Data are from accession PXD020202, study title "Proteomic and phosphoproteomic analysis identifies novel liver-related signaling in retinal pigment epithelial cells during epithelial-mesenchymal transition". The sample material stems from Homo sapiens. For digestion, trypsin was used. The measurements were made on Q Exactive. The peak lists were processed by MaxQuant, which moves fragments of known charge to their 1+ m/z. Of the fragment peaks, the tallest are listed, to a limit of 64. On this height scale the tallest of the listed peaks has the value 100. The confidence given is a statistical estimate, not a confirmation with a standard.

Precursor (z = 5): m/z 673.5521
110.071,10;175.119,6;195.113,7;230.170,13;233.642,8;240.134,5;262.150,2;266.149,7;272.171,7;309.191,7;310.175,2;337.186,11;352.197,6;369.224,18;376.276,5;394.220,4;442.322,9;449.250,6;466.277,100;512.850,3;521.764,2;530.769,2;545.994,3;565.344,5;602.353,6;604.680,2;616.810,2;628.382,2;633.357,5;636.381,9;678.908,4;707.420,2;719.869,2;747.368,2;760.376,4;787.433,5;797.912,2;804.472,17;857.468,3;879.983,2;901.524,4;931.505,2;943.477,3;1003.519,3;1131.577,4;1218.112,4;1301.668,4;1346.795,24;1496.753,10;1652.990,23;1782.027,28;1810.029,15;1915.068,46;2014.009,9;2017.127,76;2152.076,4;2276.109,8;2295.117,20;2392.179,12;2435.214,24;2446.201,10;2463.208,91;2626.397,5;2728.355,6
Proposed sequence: [TMT6plex]-LVC[Carbamidomethyl]QGSEGALGHGVGPHQHSGPAPPAAVPPPR
ID confidence: firm, 99%
Next best: n/a
Formula: C144[13C]4H232N45[15N]O42S | Calculated monoisotopic mass: 3362.7258 Da | Bonds covered: 19 of 31 | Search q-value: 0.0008 | Species: Homo sapiens
Assignments: immonium H = 110.071, y1+ = 175.119, internal PP = 195.113, tag ion = 230.170, y4++ = 233.642, internal PAA = 240.134, internal PAP = 266.149, y2+ = 272.171, internal APPA = 337.186, y3-NH3+ = 352.197, y3+ = 369.224, b2+ = 442.322, y4-NH3+ = 449.250, y4+ = 466.277, y5+ = 565.344, b3+ = 602.353, y6+ = 636.381, y7+ = 707.420, b12++ = 719.869, b5+ = 787.433, b14++ = 797.912, y8+ = 804.472, y9+ = 901.524, b17++ = 943.477, b11+ = 1301.668, b18+ = 2014.009, b21+ = 2295.117, b22+ = 2392.179, a23+ = 2435.214, b23-NH3+ = 2446.201, b23+ = 2463.208, b26+ = 2728.355